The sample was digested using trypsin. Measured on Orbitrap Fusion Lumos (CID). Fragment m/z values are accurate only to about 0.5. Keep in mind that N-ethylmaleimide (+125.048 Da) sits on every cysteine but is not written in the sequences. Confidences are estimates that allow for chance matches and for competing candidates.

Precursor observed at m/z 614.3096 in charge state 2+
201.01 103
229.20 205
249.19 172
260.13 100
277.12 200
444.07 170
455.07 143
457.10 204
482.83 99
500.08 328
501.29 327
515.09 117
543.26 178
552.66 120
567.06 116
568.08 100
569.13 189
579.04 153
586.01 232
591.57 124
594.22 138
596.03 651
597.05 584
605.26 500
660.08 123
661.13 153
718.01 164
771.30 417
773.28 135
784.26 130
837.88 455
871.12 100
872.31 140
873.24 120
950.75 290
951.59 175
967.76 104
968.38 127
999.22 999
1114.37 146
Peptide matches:
* LDCCVAIIK (prob. 99%)
Modifications: only the fixed ones | Formula: C54H90N12O16S2 | Calculated mass: 1226.6039 Da | Precursor error: +0.6 ppm | Explained intensity: 40% | Backbone bonds with an ion: 6 of 8 | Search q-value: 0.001 | Order not fixed by the main ion series: A6-I7, I8-K9
What each peak is: 201.01 (a2); 229.20 (b2); 260.13 (y2); 444.07 (y4); 457.10 (b3); 500.08 (y7^2); 543.26 (y5); 605.26 (precursor-H2O^2); 771.30 (y6); 784.26 (b5); 968.38 (b7); 999.22 (y7); 1114.37 (y8)